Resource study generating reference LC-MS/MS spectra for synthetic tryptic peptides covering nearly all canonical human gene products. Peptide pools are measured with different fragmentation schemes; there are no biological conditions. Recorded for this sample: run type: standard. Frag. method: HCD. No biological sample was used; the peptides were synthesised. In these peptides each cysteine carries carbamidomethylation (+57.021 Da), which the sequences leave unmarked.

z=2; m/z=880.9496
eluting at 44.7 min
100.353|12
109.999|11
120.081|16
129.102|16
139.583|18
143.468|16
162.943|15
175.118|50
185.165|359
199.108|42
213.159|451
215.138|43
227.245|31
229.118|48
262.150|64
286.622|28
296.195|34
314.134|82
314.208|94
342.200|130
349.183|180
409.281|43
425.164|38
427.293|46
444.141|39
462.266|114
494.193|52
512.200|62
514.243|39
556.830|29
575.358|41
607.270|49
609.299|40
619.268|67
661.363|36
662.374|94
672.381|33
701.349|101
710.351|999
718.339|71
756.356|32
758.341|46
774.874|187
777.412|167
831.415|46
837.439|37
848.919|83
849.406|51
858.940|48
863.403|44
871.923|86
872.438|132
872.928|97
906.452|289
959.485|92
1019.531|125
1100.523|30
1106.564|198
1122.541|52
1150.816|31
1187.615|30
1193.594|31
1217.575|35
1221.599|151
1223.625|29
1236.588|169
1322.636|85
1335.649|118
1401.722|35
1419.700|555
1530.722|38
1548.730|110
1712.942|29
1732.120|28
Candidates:
- LVEPTDSLEDSLLSSR [confident]
Mods: none | Calculated mass: 1759.8840 Da | Mass error: +0.4 ppm
Peak annotations: {"y1": 175.118, "y2": 262.150, "y3": 349.183, "y4": 462.266, "y5": 575.358, "y6": 662.374, "y7": 777.412, "y8": 906.452, "y9": 1019.531, "y10": 1106.564, "y11": 1221.599, "y12": 1322.636, "y13": 1419.700, "y13 2+": 710.351, "y14": 1548.730, "y14 2+": 774.874, "b2": 213.159, "b3": 342.200, "y13-H2O 2+": 701.349, "y14-H2O": 1530.722, "b8-H2O": 837.439, "a2": 185.165, "a3": 314.208, "p-NH3 2+": 872.438, "int PT": 199.108, "int VE": 229.118, "int PTD": 314.134}